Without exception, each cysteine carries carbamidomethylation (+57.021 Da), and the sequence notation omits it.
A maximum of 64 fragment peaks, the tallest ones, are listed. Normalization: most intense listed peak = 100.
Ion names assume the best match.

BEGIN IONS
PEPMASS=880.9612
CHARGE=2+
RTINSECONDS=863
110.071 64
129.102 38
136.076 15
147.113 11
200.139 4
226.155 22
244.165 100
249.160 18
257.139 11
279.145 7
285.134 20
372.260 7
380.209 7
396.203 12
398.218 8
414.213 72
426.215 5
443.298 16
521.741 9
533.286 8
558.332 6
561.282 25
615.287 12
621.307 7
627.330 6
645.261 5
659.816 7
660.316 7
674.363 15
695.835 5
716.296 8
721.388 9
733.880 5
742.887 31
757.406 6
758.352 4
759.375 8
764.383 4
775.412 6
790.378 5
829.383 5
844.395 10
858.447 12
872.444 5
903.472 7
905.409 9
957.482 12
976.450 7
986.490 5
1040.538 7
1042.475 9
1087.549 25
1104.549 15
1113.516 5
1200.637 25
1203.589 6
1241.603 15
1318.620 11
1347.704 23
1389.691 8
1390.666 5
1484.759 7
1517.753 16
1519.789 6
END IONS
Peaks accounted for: 147.113 (y1), 244.165 (y2), 372.260 (y3), 443.298 (y4), 721.388 (y6), 858.447 (y7), 1087.549 (y9), 1200.637 (y10), 1347.704 (y11), 1484.759 (y12), 742.887 (y12^2), 414.213 (b3), 561.282 (b4), 674.363 (b5), 775.412 (b6), 903.472 (b7), 1040.538 (b8), 1203.589 (b9), 1318.620 (b10), 659.816 (b10^2), 1517.753 (b12), 759.375 (b12^2), 129.102 (y1-H2O), 226.155 (y2-H2O), 733.880 (y12-H2O^2), 396.203 (b3-H2O), 757.406 (b6-H2O), 249.160 (a2), 533.286 (a4), 872.444 (p-NH3^2), 200.139 (int(AK)), 257.139 (int(HF-CO)), 285.134 (int(HF)), 398.218 (int(IHF)), 110.071 (imm. H), 136.076 (imm. Y), 660.316 (b10^2 13C)
Candidate: YIHFLTQHYDAKPK - 0.99
PTMs: none
Theoretical neutral mass: 1759.9046 Da
Matched intensity: 77%
Measured neutral mass: 1759.908 Da

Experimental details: Cleavage enzyme: trypsin. Recorded on Orbitrap Exploris 480.